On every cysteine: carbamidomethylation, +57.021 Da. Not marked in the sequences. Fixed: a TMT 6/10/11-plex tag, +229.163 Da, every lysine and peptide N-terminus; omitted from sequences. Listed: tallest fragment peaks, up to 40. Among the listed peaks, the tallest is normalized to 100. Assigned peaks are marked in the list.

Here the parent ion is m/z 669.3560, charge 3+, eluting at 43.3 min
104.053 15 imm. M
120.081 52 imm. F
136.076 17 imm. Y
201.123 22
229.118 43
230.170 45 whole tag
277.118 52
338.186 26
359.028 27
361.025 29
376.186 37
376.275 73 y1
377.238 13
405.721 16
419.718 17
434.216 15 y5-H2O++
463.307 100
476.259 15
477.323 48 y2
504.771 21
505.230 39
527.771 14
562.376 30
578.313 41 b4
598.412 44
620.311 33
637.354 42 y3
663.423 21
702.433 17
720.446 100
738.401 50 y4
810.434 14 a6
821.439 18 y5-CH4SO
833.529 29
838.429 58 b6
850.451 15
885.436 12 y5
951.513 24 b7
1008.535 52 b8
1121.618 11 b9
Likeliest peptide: SFGGPYLGLM[+15.9949]TCTK
Posterior probability: 99%
Alternative assignments: none found
Chemical formula: C84[13C]8H146N18[15N]2O25S2
Theoretical neutral mass: 2005.0419 Da
Error: +2.2 ppm
Matched intensity: 44%
Backbone bonds with an ion: 9 of 13
Protein: Probable glycine dehydrogenase (decarboxylating) subunit 1 (gcvPA, A0A6P1ZF21)
Protein's organism: Oceanidesulfovibrio marinus
Residues whose order the peaks leave open: S1-G4, P5-Y6

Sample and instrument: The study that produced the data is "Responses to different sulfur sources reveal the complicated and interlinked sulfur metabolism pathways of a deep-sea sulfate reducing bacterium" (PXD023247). Species: Oceanidesulfovibrio marinus. The sample: run type: fraction series; strain: CS1; material: cells. Digestion: trypsin. Data were collected with HCD fragmentation on Q Exactive Plus.